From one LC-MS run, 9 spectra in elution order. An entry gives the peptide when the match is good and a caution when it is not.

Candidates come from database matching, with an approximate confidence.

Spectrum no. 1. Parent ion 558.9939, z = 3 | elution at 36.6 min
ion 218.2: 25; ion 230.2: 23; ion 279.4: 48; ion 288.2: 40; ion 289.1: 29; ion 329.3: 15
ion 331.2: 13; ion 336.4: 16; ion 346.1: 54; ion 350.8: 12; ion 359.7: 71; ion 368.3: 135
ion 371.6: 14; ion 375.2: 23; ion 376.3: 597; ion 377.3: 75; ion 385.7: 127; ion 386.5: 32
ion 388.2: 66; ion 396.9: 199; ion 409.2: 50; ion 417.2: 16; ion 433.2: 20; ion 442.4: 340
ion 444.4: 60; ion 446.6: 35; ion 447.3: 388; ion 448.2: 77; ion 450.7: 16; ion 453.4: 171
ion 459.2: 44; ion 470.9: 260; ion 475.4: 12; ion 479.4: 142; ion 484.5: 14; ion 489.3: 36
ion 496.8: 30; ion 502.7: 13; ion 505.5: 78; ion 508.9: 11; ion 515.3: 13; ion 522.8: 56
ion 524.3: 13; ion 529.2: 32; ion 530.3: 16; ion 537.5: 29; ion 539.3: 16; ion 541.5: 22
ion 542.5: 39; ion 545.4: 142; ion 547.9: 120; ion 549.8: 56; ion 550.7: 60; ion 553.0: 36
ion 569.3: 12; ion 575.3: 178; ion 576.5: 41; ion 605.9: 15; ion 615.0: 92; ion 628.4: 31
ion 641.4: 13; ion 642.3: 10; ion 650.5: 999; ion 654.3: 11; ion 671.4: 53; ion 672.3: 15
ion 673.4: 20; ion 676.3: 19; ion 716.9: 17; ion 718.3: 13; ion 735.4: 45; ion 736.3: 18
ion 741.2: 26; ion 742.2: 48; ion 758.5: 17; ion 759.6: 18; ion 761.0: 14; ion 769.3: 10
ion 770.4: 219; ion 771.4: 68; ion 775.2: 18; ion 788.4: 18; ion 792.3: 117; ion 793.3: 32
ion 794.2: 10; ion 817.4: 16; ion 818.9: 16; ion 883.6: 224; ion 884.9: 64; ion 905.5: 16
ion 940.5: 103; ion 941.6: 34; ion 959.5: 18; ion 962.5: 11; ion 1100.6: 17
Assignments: {"376.3": "y1 +K[TMT6plex]", "447.3": "y2 +A", "575.3": "y3 +Q", "288.2": "y3^2", "735.4": "y4 +C[Carbamidomethyl]", "368.3": "y4^2", "792.3": "y5 +G", "396.9": "y5^2", "453.4": "y6^2 +L", "671.4": "b4", "770.4": "b5 +V", "385.7": "b5^2", "883.6": "b6 +L", "442.4": "b6^2", "940.5": "b7 +G", "470.9": "b7^2", "615.0": "b9^2 +C[Carbamidomethyl]Q", "650.5": "b10^2 +A", "433.2": "b6-H2O^2", "377.3": "y1 M+1", "448.2": "y2 M+1", "576.5": "y3 M+1", "672.3": "b4 M+1", "736.3": "y4 M+1", "771.4": "b5 M+1", "793.3": "y5 M+1", "941.6": "b7 M+1"}
Best candidate: [TMT6plex]-LAQEVLGC[Carbamidomethyl]QAK[TMT6plex] (0.99)

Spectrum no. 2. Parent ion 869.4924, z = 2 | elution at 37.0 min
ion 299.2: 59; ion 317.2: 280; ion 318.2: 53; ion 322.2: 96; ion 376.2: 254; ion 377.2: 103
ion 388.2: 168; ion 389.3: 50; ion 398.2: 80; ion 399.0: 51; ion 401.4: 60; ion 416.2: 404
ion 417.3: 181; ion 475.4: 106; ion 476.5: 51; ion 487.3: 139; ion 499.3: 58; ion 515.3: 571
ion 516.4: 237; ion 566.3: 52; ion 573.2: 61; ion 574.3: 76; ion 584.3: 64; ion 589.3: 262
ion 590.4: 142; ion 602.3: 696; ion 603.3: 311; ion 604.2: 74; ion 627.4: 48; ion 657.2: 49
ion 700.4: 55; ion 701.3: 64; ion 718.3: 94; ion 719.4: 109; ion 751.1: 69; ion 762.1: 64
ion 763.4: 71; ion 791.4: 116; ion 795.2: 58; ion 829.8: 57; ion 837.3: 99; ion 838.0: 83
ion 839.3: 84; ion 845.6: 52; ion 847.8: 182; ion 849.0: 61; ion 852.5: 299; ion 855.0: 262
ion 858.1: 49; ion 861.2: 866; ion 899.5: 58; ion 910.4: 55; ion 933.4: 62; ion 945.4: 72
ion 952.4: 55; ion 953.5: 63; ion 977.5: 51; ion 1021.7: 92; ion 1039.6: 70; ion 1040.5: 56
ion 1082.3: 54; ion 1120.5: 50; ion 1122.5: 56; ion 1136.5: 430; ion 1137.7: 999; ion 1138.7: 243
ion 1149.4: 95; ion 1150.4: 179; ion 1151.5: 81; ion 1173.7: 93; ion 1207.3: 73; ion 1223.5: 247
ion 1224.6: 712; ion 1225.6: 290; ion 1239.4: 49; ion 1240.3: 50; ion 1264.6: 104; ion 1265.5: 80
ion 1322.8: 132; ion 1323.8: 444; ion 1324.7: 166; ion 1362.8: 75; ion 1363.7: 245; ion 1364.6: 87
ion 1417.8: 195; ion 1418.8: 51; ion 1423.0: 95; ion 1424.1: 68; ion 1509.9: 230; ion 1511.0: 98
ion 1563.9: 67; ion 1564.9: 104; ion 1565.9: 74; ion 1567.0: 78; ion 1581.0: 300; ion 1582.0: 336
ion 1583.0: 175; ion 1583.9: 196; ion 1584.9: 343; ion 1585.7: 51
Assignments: nothing assigned
Best candidate: no confident match

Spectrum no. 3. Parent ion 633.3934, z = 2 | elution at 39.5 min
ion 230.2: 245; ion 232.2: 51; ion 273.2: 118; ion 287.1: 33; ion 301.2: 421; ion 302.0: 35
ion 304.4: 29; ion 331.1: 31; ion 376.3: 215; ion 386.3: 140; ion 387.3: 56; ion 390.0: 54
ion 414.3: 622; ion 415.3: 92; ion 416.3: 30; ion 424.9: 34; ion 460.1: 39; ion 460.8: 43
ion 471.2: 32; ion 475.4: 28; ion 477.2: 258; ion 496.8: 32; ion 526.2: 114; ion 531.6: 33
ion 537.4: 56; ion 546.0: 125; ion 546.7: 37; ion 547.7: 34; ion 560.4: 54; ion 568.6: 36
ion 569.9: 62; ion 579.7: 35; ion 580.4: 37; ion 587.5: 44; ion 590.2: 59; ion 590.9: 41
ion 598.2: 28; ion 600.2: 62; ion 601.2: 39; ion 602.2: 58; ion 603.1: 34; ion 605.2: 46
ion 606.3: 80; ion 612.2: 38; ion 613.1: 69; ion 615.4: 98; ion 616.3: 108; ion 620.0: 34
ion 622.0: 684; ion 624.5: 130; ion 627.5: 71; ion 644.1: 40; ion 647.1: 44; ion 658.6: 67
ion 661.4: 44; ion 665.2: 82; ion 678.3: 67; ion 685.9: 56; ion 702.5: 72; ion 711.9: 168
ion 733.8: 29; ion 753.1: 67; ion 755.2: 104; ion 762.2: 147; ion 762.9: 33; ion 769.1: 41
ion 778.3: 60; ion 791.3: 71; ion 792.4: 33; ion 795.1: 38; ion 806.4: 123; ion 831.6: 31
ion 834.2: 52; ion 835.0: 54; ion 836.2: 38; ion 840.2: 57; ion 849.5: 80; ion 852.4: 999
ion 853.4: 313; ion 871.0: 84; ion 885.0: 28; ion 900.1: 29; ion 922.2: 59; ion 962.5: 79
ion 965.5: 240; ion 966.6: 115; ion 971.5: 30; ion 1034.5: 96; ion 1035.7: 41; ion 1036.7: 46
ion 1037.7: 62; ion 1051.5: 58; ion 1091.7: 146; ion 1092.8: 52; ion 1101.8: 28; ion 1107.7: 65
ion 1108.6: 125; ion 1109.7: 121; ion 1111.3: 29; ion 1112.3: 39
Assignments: {"755.2": "y7", "852.4": "y8 +P", "965.5": "y9 +L", "414.3": "b2 +[TMT6plex]-AL", "665.2": "b5 +PPG", "778.3": "b6 +L", "849.5": "b7 +A", "962.5": "b8 +L", "1091.7": "b9 +E", "287.1": "y2-NH3", "471.2": "y4-NH3", "590.2": "b4-H2O", "831.6": "b7-H2O", "273.2": "a1", "386.3": "a2", "301.2": "b1 or y5^2", "624.5": "p-H2O^2", "415.3": "b2 M+1", "853.4": "y8 M+1", "966.6": "y9 M+1", "1092.8": "b9 M+1"}
Best candidate: [TMT6plex]-ALPPGLALER (0.95)

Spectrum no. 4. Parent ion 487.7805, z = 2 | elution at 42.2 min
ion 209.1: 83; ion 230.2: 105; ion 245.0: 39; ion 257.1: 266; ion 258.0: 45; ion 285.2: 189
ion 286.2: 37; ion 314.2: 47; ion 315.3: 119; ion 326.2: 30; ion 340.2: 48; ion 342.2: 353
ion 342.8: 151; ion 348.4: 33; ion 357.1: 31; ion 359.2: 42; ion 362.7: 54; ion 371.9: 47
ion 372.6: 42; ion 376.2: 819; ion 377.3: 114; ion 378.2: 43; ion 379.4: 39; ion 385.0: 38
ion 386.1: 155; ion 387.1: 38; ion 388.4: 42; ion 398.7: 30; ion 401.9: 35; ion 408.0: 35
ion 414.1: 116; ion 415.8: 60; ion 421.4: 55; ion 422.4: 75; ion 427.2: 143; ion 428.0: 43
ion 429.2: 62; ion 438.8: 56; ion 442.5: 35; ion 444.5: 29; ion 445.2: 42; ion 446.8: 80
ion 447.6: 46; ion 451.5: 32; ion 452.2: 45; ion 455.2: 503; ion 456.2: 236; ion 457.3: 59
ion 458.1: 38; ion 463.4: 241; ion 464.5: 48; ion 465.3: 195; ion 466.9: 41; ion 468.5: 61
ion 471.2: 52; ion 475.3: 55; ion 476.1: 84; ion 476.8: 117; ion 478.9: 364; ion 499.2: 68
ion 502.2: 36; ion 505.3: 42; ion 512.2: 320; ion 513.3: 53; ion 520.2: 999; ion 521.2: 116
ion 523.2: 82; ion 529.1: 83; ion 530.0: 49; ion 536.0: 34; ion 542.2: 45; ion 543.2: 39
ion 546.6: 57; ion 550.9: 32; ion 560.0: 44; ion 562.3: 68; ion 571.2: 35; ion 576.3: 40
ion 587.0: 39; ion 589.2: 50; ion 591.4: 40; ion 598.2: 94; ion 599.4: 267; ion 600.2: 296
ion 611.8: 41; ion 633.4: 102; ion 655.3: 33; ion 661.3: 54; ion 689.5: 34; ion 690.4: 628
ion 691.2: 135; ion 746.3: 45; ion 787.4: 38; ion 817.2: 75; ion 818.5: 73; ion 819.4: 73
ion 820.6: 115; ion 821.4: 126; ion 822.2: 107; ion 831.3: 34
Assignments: nothing assigned
Best candidate: unknown

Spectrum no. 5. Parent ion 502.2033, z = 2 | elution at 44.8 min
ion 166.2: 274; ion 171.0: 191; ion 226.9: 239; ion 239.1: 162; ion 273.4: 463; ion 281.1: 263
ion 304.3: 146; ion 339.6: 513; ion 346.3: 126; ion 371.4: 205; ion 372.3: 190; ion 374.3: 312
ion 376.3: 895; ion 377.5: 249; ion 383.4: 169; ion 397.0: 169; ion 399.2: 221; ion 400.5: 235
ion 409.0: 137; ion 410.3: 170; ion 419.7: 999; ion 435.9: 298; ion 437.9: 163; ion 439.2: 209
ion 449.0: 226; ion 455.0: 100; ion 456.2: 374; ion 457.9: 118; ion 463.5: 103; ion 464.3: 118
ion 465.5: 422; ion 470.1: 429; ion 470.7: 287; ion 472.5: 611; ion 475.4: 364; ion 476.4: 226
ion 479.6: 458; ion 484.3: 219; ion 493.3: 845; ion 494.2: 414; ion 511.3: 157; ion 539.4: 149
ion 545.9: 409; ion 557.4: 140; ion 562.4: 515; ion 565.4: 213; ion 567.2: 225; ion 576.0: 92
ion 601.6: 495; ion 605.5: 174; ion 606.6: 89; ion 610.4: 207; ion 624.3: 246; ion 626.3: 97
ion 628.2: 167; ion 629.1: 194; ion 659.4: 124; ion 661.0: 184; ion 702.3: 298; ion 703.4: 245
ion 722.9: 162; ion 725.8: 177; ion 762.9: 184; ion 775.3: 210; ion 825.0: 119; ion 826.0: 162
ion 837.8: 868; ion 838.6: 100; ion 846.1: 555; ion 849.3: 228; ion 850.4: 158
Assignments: nothing assigned
Best candidate: unassigned

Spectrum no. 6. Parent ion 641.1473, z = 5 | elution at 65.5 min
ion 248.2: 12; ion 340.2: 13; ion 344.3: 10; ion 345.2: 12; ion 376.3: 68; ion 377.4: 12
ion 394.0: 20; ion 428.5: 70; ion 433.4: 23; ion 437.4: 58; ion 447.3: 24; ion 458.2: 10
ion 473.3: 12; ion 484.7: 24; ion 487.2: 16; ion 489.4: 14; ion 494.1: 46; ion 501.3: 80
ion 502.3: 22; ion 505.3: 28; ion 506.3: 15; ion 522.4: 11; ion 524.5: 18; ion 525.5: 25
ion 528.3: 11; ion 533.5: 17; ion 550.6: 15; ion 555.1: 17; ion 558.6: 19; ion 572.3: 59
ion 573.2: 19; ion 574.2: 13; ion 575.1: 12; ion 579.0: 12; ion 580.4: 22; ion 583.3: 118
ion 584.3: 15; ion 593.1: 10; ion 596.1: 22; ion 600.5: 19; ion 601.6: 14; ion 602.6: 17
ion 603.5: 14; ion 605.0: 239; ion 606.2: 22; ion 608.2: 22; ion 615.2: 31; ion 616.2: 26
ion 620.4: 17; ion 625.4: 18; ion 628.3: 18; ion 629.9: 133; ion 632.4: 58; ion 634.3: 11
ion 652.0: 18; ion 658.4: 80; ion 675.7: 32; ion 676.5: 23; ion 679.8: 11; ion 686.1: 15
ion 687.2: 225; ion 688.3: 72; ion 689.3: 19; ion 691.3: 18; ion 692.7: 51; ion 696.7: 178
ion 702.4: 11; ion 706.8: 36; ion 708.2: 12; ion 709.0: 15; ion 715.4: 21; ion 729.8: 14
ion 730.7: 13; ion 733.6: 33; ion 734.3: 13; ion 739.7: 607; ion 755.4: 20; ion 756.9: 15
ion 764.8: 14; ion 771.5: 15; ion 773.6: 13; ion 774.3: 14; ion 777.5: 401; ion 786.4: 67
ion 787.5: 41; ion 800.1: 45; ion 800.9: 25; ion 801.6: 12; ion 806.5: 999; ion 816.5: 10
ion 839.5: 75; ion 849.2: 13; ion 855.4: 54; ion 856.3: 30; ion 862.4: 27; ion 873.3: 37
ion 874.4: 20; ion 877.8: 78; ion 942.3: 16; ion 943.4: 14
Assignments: nothing assigned
Best candidate: no confident match

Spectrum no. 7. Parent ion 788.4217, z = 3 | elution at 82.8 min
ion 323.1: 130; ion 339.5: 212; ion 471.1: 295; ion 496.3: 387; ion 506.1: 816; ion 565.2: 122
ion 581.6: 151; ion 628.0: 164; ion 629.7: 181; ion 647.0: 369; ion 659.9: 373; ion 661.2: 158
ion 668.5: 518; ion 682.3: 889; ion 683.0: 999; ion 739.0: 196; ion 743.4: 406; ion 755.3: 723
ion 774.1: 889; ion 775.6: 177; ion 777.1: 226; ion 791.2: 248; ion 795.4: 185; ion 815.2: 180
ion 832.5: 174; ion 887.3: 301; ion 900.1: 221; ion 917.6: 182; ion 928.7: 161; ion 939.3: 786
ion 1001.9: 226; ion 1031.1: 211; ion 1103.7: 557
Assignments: nothing assigned
Best candidate: no reliable match

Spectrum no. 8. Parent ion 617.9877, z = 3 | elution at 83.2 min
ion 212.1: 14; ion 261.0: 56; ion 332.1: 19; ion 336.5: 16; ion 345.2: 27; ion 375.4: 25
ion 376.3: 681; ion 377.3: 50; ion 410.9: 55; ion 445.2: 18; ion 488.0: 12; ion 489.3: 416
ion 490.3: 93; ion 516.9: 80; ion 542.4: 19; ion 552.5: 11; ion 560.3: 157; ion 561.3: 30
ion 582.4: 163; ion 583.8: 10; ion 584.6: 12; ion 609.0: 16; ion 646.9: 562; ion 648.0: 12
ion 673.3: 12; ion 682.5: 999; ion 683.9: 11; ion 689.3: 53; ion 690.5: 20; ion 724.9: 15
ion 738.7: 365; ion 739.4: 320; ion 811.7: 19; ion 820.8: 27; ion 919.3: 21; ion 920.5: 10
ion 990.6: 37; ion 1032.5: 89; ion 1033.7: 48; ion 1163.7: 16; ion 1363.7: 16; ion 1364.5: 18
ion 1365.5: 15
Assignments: {"489.3": "y4", "560.3": "y5 +A", "689.3": "y6 +E", "582.4": "b7^2", "646.9": "b8^2 +E", "1363.7": "b9 +A", "682.5": "b9^2", "561.3": "y5 M+1"}
Best candidate: [TMT6plex]-DYQRELEEARASR (0.65)

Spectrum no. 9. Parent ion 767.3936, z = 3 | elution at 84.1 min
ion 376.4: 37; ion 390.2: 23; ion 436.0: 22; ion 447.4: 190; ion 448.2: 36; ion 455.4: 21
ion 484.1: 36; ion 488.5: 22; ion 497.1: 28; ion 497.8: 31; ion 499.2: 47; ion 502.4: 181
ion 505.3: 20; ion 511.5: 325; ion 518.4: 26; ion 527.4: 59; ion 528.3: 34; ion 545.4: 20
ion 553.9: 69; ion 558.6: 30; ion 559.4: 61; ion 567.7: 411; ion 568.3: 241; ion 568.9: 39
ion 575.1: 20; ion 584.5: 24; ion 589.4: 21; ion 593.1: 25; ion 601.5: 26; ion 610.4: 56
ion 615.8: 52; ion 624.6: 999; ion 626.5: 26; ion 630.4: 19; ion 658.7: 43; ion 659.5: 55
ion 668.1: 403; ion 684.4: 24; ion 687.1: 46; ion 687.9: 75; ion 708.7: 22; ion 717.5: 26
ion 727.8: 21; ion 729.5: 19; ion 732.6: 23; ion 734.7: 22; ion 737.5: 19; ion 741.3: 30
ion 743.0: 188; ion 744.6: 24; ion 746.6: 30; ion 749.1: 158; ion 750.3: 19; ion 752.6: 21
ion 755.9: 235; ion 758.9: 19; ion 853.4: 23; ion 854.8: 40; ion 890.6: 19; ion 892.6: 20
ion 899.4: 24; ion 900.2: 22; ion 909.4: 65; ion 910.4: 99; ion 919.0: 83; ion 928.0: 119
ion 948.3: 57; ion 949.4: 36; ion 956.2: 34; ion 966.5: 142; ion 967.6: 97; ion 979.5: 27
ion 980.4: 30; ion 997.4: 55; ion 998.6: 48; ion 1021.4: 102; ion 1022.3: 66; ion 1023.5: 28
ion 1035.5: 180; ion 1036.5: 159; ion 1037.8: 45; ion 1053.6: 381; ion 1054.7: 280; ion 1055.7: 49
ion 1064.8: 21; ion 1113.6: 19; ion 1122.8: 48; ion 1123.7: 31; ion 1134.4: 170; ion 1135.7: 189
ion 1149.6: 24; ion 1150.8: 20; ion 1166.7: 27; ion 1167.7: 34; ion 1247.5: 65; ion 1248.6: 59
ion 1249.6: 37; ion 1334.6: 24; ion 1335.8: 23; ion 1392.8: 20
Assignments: nothing assigned
Best candidate: not identified

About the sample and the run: Taxonomy: Homo sapiens. The study maps proteins near the angiotensin II type 1 receptor (AT1R) after stimulation with six ligands of different bias (full agonist, partial agonist, G protein-biased and beta-arrestin-biased agonists) at 90 s, 10 min and 60 min, using APEX peroxidase proximity labeling in receptor-overexpressing cells. Biotinylated proteins were enriched and quantified by multiplexed TMT proteomics, with four independent experiments per time point. Doxycycline-induced AT1R-APEX cells, biotin-phenol/H2O2 labeling, TCA precipitation, streptavidin enrichment, LysC/trypsin on-bead digestion, SL-TMT labeling and pooling, Sep-Pak C18; Orbitrap Fusion / Fusion Lumos LC-MS/MS. The sample: material: cells (streptavidin-enriched proximity-labeled proteins); genotype: doxycycline-inducible AT1R-APEX overexpression; extract: biotin-streptavidin enrichment; method: TMT multiplexed labeling, Orbitrap. Enzyme used for proteolysis: trypsin. How were the ions fragmented? By CID. Low-resolution MS/MS; allow 0.5 m/z on fragment masses.